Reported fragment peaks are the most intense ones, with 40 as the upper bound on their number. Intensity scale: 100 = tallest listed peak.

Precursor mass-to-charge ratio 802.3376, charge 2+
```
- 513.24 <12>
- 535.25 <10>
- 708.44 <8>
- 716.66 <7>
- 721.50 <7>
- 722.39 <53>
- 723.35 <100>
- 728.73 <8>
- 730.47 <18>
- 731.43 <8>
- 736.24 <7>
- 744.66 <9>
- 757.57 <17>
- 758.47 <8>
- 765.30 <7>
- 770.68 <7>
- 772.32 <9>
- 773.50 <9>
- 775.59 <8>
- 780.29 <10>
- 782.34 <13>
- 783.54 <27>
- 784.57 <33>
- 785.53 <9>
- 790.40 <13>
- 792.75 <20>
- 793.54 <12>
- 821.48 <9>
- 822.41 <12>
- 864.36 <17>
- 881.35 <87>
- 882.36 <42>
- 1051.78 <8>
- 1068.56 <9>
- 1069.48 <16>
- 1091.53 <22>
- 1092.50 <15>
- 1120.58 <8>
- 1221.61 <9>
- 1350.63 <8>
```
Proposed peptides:
1) NLFC(cam)SC(cam)VPISDYQ(deam) (fairly confident, 85%)
Modifications: carbamidomethylation on C4, carbamidomethylation on C6 and deamidation on Q13 | Chemical formula: C69H102N16O24S2 | Bond coverage: 4 of 12 | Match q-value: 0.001 | Observed mass: 1602.661 Da
Peaks accounted for:
y4+ 513.24
b4+ 535.25
y6+ 723.35
b6-NH3+ 765.30
b6+ 782.34
y7+ 822.41
b7-NH3+ 864.36
b7+ 881.35
b7+ isotope 882.36
y9+ 1069.48
b9+ 1091.53
b9+ isotope 1092.50

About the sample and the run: Protein digestion was performed with trypsin. Mass spectrometer used: LTQ Orbitrap Velos. Fragments were measured at unit resolution, so match them within 0.5 m/z.